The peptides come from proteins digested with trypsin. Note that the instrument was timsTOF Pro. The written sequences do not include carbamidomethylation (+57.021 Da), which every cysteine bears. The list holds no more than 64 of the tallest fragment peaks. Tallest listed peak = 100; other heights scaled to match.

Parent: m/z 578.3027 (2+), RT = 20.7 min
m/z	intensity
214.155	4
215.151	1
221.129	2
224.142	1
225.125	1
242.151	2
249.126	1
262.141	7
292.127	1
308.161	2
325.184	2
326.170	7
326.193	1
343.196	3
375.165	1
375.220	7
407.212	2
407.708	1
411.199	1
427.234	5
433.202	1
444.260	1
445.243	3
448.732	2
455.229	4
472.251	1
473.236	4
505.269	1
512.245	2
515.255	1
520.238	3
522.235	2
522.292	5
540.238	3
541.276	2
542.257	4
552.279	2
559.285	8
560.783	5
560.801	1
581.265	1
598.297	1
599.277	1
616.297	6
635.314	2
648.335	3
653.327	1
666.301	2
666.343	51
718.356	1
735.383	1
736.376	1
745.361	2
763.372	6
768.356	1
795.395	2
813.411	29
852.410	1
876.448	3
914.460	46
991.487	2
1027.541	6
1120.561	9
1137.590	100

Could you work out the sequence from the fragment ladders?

The neutral mass is 1154.591 Da for the 2+ precursor at m/z 578.3027.

Reading from the C-terminal end, the y series starts at water plus a proton (19.018):
y2 262.141: +243.123 = a mass that would fit D + K, or R + S
y3 375.220: +113.079 = L/I
y4 522.292: +147.072 = F
y6 666.343: +144.051 = a mass that would fit G + S
y7 813.411: +147.068 = F
y8 914.460: +101.049 = T
y9 1027.541: +113.081 = L/I
From the last y ion up to MH+: 128.06 = Q

b ladder, starting at 1.007 for a proton, read from the N-terminus:
b2 242.151: +241.144 = a mass that would fit L/I + Q
b3 343.196: +101.045 = T

These singly charged ions give only part of the sequence: QLTF<144.051>FL<243.123>. Read L as L or I.

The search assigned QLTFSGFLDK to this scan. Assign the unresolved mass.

SG weighs 144.053, for the gap of 144.051.
DK weighs 243.122, for the gap of 243.123.
Calculated mass 1154.597 Da; observed 1154.591 Da.

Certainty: 99%
Identified fragments: {"y6": 666.343, "y8": 914.460, "y7": 813.411, "b5-H2O": 559.285, "y2": 262.141, "y3": 375.220, "b3-NH3": 326.170, "b7-H2O": 763.372, "y9": 1027.541, "b6-H2O": 616.297, "y4": 522.292, "b4-NH3": 473.236, "a2": 214.155, "b3": 343.196, "y6-H2O": 648.335, "b8-H2O": 876.448, "b2": 242.151, "y7-H2O": 795.395, "b3-H2O": 325.184, "b9-H2O": 991.487, "y7(2+)": 407.212, "y8-H2O(2+)": 448.732, "b2-NH3": 225.125, "b2-H2O": 224.142, "y4-NH3": 505.269, "b4-H2O": 472.251, "int. FSG": 292.127}